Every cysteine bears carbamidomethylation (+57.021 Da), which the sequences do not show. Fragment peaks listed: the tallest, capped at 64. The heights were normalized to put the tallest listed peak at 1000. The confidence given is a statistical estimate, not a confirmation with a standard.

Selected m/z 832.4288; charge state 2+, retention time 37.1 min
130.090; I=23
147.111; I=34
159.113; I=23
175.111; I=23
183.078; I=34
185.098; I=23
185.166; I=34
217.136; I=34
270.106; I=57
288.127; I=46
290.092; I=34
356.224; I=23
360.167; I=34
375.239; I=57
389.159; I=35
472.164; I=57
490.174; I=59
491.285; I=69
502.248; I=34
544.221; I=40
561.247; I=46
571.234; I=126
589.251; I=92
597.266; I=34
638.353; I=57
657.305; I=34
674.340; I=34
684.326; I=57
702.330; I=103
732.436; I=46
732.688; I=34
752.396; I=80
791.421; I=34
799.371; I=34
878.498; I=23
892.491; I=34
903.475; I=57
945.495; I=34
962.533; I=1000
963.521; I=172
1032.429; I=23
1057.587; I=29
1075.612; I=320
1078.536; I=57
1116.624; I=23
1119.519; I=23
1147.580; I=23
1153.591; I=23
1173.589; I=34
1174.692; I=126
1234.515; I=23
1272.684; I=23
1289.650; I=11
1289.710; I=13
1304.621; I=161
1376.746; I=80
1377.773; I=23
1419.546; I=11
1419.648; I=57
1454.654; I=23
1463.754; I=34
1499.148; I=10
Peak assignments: 147.111 -> y1, 491.285 -> y5, 638.353 -> y6, 752.396 -> y7, 962.533 -> y9, 1075.612 -> y10, 1174.692 -> y11, 1289.710 -> y12, 1376.746 -> y13, 1463.754 -> y14, 490.174 -> b5, 589.251 -> b6, 702.330 -> b7, 799.371 -> b8, 1173.589 -> b11, 945.495 -> y9-NH3, 1057.587 -> y10-H2O, 1272.684 -> y12-NH3, 183.078 -> b2-H2O, 270.106 -> b3-H2O, 472.164 -> b5-H2O, 571.234 -> b6-H2O, 684.326 -> b7-H2O, 674.340 -> a7
First choice: EASSDVLPINFSGLSK (prob. 99%)
Modified residues: none
Chemical formula: C73H118N18O26
Error: -2.1 ppm
Explained intensity: 64%
Bond coverage: 11 of 15
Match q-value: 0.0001
Residues the ladder does not order: E1-A2, S12-S15

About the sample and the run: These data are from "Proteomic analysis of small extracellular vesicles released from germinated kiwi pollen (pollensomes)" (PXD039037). The sample material stems from Actinidia chinensis. Recorded for this sample: material: extracellular vesicles from pollen; treatment: germinated pollen; medium: germination medium (10% sucrose, boric acid, calcium nitrate). Peptides were generated by digestion with trypsin. Instrument of acquisition: TripleTOF 6600.